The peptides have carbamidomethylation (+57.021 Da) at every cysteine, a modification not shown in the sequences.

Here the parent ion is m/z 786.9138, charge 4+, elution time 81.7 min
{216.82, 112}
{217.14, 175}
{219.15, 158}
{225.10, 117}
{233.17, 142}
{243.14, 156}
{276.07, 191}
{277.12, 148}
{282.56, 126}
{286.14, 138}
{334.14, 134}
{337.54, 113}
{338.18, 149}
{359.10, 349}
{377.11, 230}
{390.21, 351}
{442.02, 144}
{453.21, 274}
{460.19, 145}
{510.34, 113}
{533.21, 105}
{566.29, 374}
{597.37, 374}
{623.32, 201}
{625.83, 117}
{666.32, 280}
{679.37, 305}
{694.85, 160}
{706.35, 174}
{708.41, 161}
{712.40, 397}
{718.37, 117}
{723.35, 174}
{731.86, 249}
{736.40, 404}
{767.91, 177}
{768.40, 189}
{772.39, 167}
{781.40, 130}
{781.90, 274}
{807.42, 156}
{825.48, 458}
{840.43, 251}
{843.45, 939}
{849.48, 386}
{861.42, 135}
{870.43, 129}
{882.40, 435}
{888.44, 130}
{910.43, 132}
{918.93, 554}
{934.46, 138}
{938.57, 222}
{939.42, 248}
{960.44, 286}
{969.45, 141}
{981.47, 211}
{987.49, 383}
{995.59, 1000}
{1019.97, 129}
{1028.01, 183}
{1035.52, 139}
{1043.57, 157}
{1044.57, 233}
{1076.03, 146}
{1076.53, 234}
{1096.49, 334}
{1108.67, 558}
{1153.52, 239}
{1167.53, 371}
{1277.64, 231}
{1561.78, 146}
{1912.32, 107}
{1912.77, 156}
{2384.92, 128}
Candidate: EYREKVETELQGVCDTVLGLLDSHLIK
Probability correct: 99%
Next best: none found
Modifications: only the fixed ones
Formula: C137H226N36O46S
Calculated monoisotopic mass: 3143.6173 Da
Matched intensity: 40%
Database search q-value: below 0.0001
Organism: Homo sapiens
Measured neutral mass: 3143.626 Da
Residues the ladder does not order: E1-K5, V6-E7, E9-L10, Q11-G12, H24-K27
Peaks accounted for:
| m/z | ion |
|---|---|
| 510.34 | y4 |
| 597.37 | y5 +S |
| 712.40 | y6 +D |
| 825.48 | y7 +L |
| 938.57 | y8 +L |
| 995.59 | y9 +G |
| 1108.67 | y10 +L |
| 706.35 | b5 |
| 934.46 | b7 +VE |
| 1035.52 | b8 +T |
| 1277.64 | b10 +EL |
| 731.86 | b12++ +QG |
| 1561.78 | b13 +V |
| 781.40 | b13++ |
| 861.42 | b14++ +C |
| 918.93 | b15++ +D |
| 969.45 | b16++ +T |
| 694.85 | b11-NH3++ |
| 723.35 | b12-NH3++ |
| 772.39 | b13-H2O++ |
| 910.43 | b15-NH3++ |
| 960.44 | b16-H2O++ |
| 338.18 | internal SHL |
| 359.10 | internal CDT-H2O |
| 377.11 | internal CDT |
| 453.21 | internal LDSH |

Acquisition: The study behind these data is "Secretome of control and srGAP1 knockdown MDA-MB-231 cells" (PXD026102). Sample organism: Homo sapiens. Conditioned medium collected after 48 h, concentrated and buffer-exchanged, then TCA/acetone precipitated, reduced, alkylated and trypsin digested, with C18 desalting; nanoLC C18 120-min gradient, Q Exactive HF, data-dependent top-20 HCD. The sample: strain: MDA-MB-231; material: conditioned medium (secretome); health: breast cancer; time: 48 h conditioning. Protein digestion was performed with trypsin. The peptides were measured on Q Exactive HF.